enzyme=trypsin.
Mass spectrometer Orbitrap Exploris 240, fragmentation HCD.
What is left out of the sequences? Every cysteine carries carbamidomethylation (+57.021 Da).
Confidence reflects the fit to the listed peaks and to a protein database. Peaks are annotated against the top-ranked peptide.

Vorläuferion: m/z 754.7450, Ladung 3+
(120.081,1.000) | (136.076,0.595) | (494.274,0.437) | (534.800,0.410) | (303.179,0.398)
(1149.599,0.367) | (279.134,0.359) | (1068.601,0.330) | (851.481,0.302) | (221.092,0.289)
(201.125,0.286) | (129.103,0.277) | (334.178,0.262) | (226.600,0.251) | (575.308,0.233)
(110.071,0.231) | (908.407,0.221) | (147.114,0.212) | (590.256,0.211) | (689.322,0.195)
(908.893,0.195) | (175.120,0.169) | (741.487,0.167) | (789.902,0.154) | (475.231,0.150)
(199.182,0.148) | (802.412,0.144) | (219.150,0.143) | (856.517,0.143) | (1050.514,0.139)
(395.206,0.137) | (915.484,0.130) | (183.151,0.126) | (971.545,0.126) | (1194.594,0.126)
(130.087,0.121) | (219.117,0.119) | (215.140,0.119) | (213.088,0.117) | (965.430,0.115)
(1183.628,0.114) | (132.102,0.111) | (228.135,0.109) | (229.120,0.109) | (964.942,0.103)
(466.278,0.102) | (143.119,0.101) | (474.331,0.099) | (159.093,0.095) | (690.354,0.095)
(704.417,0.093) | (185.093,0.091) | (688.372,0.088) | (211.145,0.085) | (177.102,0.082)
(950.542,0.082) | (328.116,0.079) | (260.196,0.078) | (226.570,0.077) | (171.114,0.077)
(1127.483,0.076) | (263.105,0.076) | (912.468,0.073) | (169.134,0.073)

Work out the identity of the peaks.
147.114 [y(1) +K]; 260.196 [y(2) +L]; 474.331 [y(4) +TL]; 741.487 [y(7) +GPI]; 856.517 [y(8) +N[+0.9840]]; 971.545 [y(9) +D]; 1068.601 [y(10) +P]; 534.800 [y(10)²⁺]; 1183.628 [y(11) +D]; 395.206 [b(4)]; 494.274 [b(5) +V]; 704.417 [b(7) +PL]; 851.481 [b(8) +F]; 950.542 [b(9) +V]; 129.103 [y(1)-H2O]; 130.087 [y(1)-NH3]; 466.278 [a(5)]; 328.116 [internal DPD]; 110.071 [imm. H]; 120.081 [imm. F]

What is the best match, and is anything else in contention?
GSLHVPLFVEDPDN[+0.9840]GPITLLK
Assignment confidence: high, 99%

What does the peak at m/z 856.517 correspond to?
At m/z 856.517 the ion is y(8), which denotes the last 8 residues (NGPITLLK), charge 1+.